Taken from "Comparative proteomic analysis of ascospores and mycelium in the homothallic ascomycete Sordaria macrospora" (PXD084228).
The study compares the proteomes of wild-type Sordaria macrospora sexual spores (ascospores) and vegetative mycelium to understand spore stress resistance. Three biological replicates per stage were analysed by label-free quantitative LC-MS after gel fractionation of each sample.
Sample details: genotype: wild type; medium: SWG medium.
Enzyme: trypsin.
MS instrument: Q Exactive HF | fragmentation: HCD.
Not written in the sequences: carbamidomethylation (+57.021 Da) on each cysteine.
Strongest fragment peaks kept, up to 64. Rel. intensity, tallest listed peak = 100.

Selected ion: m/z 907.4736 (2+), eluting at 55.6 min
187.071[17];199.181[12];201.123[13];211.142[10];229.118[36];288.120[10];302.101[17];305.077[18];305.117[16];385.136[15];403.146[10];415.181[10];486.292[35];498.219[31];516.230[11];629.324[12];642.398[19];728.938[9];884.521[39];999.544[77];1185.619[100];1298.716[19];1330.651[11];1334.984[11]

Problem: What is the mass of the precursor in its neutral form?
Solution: 1812.933 Da, where the mass equals 2 times (m/z − 1.00728).

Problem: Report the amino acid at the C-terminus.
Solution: That is lysine (K).

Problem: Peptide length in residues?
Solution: Number of residues: 15.

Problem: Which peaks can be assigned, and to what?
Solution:
  486.292 y(4)
  642.398 y(5) +R
  884.521 y(7) +LE
  999.544 y(8) +D
  1185.619 y(9) +W
  1298.716 y(10) +L
  229.118 b(2) +ID
  415.181 b(4) +GE
  516.230 b(5) +T
  629.324 b(6) +L
  498.219 b(5)-H2O
  201.123 a(2)
  187.071 internal GE
  288.120 internal GET
  302.101 internal DGE
  403.146 internal DGET

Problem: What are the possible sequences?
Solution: IDGETLWDLERPLEK, almost certain, 99%

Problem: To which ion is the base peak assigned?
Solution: m/z: 1185.619 | Ion: y(9) | Description: the last 9 residues (WDLERPLEK), charge 1+

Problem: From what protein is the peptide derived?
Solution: threonine--tRNA ligase (SMACR_03505, A0A8S8ZFC1), residues 118 to 132.